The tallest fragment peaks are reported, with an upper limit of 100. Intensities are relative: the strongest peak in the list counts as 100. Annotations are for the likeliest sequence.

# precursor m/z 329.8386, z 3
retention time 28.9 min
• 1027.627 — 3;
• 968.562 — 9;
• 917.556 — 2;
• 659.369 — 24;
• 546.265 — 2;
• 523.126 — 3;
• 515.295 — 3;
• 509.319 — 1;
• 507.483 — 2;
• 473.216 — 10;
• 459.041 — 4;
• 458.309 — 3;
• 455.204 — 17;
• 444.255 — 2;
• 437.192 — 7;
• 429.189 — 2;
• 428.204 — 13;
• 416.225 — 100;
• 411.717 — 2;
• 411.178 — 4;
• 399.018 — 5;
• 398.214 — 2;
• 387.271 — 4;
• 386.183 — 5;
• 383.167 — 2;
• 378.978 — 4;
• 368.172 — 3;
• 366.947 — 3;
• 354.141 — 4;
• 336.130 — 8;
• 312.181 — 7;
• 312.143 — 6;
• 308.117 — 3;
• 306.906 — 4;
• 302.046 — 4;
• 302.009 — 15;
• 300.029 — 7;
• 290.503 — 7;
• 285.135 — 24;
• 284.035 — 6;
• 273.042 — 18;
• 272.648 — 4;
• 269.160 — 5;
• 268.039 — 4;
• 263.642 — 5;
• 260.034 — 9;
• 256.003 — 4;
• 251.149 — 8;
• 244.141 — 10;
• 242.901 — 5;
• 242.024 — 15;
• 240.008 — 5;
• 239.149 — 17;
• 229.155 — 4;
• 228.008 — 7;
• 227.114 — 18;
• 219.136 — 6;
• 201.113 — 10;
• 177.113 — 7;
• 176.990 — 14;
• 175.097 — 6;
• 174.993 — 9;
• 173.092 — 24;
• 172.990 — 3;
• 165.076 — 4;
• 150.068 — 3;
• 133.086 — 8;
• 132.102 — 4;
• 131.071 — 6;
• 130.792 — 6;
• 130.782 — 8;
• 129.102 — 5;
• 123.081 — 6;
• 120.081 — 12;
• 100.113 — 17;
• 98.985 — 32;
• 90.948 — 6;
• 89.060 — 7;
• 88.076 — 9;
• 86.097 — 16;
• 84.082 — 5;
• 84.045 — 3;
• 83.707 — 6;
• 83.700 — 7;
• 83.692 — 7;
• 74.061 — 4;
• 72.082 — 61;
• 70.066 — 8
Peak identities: imm. P = 70.066; imm. V = 72.082; imm. T = 74.061; imm. F = 120.081; y2 = 173.092; b2 = 285.135; b3-H2O = 368.172; b3 = 386.183; y4-H2O = 398.214; y8-H2O++ = 411.717; y4 = 416.225; b4-H2O = 455.204; b4 = 473.216; y5 = 515.295
Leading candidate: FHTSVSRPG (99%)
Mods: none
Precursor error: +0.6 ppm
Stretches of unproven order: F1-H2, S6-R7, P8-G9

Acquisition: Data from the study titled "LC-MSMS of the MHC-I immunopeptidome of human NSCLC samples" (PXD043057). Biological source: Homo sapiens. The sample: material: lung tumor tissue; clinical group: non-small cell lung carcinoma; extract: MHC class I immunoprecipitation (W6/32), eluted peptides. Peptides analyzed as is, no protease digest. The instrument was orbitrap.